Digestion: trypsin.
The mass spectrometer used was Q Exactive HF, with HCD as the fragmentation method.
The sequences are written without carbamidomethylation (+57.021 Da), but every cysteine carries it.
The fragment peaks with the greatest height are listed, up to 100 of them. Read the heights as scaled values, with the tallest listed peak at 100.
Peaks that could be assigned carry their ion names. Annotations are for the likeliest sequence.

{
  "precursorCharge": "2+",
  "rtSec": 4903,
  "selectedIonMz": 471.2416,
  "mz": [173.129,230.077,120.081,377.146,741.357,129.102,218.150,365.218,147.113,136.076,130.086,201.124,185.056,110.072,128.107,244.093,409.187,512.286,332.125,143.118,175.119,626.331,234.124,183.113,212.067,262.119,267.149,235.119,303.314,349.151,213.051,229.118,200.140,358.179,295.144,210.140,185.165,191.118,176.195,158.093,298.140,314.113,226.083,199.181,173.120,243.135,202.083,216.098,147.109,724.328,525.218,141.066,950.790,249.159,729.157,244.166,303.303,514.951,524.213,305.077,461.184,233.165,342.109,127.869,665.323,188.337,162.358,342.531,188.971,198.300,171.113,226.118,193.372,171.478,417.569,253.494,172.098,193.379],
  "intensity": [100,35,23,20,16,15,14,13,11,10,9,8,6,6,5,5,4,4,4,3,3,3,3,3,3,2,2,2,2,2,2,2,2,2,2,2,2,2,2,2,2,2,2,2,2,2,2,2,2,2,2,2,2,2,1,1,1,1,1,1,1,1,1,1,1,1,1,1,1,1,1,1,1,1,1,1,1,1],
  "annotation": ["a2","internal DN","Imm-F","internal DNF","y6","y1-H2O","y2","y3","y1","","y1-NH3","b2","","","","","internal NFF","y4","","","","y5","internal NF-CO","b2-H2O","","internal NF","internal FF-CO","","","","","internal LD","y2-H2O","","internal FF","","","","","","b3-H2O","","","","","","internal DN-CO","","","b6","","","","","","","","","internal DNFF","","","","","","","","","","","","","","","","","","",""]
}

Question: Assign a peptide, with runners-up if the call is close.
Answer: SLDNFFAK [0.99]

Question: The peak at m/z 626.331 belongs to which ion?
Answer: The peak at m/z 626.331 is y5: the last 5 residues (NFFAK), charge 1+.

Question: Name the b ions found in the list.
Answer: b2 and b6.

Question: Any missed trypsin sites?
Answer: None present.

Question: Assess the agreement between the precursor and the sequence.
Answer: Calc. m/z 471.2400, error +3.4 ppm.